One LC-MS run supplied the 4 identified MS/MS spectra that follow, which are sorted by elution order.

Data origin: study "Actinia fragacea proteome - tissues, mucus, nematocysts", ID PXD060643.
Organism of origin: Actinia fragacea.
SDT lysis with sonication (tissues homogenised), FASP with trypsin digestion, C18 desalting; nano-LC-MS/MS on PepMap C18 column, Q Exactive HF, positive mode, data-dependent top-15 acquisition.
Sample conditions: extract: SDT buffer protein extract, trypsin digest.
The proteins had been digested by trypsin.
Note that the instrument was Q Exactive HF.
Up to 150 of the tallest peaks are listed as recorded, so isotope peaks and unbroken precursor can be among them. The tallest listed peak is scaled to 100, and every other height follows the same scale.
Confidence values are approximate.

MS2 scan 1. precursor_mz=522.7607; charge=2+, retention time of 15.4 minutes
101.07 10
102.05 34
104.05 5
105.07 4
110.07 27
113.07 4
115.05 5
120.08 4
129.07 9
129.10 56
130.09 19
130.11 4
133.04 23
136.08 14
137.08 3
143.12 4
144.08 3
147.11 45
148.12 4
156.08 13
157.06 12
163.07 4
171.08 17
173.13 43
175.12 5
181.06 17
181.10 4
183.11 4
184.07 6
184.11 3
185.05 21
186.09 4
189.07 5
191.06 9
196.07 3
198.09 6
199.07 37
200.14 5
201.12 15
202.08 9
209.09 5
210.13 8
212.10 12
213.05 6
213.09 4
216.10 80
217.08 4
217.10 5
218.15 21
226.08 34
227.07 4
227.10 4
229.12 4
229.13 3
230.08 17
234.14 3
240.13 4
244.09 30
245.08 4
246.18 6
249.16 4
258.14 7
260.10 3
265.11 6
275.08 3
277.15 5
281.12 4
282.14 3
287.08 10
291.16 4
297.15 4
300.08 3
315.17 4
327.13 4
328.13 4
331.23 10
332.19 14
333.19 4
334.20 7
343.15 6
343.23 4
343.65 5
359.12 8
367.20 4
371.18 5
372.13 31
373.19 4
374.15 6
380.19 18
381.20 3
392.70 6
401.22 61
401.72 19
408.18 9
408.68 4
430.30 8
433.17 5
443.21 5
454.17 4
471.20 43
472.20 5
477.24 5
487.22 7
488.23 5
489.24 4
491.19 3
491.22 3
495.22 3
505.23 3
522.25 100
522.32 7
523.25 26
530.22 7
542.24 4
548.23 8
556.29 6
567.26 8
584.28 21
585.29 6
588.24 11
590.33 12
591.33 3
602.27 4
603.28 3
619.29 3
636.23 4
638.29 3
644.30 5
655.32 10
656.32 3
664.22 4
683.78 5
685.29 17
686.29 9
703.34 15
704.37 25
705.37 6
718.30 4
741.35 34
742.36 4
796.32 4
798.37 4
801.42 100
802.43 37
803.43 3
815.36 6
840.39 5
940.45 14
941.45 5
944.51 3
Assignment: NEPNC[Carbamidomethyl]VIAK
P(correct): 99%
Peak identities: [(801.42, "y7"), (216.10, "a2"), (401.22, "y7^2+"), (129.10, "y1-H2O"), (147.11, "y1"), (471.20, "int PNC[Carbamidomethyl]V"), (802.43, "y7 isotope"), (102.05, "Imm-E"), (226.08, "b2-H2O"), (372.13, "int PNC[Carbamidomethyl]"), (244.09, "b2"), (704.37, "y6"), (133.04, "Imm-C(cam)"), (218.15, "y2"), (584.28, "int PNC[Carbamidomethyl]VI"), (130.09, "y1-NH3"), (401.72, "y7^2+ isotope"), (201.12, "y2-NH3"), (590.33, "y5"), (331.23, "y3"), (655.32, "int PNC[Carbamidomethyl]VIA"), (430.30, "y4"), (392.70, "y7-NH3^2+"), (585.29, "int PNC[Carbamidomethyl]VI isotope"), (705.37, "y6 isotope"), (374.15, "int NC[Carbamidomethyl]V"), (217.10, "a2 isotope"), (200.14, "y2-H2O"), (472.20, "int PNC[Carbamidomethyl]V isotope"), (373.19, "int C[Carbamidomethyl]VI"), (148.12, "y1 isotope"), (227.07, "b2-NH3"), (130.11, "y1-H2O isotope"), (656.32, "int PNC[Carbamidomethyl]VIA isotope"), (803.43, "y7 2nd isotope"), (591.33, "y5 isotope")]

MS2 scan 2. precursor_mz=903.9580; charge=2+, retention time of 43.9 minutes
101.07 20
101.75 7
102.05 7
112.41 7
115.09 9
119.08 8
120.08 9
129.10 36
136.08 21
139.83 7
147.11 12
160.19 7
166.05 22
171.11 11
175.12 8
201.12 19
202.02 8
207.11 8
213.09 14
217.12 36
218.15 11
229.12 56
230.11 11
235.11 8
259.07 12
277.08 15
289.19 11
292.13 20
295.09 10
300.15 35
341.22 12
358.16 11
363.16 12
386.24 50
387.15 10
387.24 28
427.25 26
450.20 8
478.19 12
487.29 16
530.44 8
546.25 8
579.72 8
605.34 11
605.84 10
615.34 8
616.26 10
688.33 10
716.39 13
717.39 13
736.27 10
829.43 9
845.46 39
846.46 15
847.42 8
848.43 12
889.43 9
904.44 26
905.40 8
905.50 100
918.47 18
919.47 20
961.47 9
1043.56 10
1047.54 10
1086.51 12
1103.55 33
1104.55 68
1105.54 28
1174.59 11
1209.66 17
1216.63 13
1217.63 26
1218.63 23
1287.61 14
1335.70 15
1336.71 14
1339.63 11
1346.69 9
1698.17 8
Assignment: VEAYQLGQAMTQTPAAK
P(correct): 99%
Peak identities: [(229.12, "b2"), (386.24, "y4"), (129.10, "y1-H2O"), (300.15, "b3"), (1103.55, "y11"), (387.24, "y4 isotope"), (136.08, "Imm-Y"), (919.47, "y9 isotope"), (101.07, "Imm-Q"), (201.12, "a2"), (918.47, "y9"), (487.29, "y5"), (1216.63, "y12"), (716.39, "y7"), (363.16, "int AYQ"), (1086.51, "y11-NH3"), (147.11, "y1"), (289.19, "y3"), (218.15, "y2"), (889.43, "b8"), (847.42, "y8"), (615.34, "y6"), (102.05, "Imm-E")]

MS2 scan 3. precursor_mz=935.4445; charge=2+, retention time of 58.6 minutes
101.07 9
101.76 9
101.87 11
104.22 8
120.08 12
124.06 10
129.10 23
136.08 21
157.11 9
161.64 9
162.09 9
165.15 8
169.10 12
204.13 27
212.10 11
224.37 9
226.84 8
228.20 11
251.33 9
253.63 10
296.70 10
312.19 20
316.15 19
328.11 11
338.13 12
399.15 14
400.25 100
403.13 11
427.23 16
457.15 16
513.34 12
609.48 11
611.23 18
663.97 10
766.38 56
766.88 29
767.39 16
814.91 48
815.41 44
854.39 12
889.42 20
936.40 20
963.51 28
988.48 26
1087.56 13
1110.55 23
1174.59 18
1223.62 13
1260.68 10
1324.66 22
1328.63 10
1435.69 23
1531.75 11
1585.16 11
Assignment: EDETATLM[Oxidation]FSSELPVGK
P(correct): 90%
Peak identities: [(400.25, "y4"), (963.51, "y9"), (204.13, "y2"), (1110.55, "y10"), (129.10, "y1-H2O"), (1324.66, "y12"), (457.15, "b4-H2O"), (1223.62, "y11"), (513.34, "y5"), (120.08, "Imm-F"), (1260.68, "y12-CH4SO")]

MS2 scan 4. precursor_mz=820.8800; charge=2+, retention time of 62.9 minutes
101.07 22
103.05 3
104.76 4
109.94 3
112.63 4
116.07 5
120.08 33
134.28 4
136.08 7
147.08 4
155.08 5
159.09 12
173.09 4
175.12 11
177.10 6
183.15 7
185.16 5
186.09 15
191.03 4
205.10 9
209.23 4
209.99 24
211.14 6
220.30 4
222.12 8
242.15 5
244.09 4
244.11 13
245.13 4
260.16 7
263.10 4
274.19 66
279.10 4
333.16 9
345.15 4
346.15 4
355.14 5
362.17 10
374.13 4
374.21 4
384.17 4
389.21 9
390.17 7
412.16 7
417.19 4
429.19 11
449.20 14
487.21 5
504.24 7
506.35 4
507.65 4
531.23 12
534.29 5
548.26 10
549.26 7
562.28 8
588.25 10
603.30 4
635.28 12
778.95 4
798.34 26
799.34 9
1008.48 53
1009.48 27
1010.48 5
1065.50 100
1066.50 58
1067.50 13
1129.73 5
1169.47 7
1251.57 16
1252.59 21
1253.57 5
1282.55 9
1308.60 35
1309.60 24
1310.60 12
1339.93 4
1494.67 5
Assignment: FGQGWGPIYMDDVR
P(correct): 99%
Peak identities: [(1065.50, "y9"), (274.19, "y2"), (1066.50, "y9 isotope"), (1008.48, "y8"), (1308.60, "y11"), (120.08, "Imm-F"), (1009.48, "y8 isotope"), (798.34, "y6"), (1309.60, "y11 isotope"), (101.07, "Imm-Q"), (1251.57, "y10"), (186.09, "int GQ"), (244.11, "int GW"), (1067.50, "y9 2nd isotope"), (635.28, "y5"), (1310.60, "y11 2nd isotope"), (159.09, "Imm-W"), (175.12, "y1"), (429.19, "int GQGW"), (389.21, "y3"), (799.34, "y6 isotope"), (205.10, "b2"), (333.16, "b3"), (136.08, "Imm-Y"), (504.24, "y4"), (390.17, "b4"), (183.15, "int PI-CO"), (211.14, "int PI"), (177.10, "a2"), (1010.48, "y8 2nd isotope"), (487.21, "y4-NH3"), (155.08, "int GP"), (374.21, "int PIY")]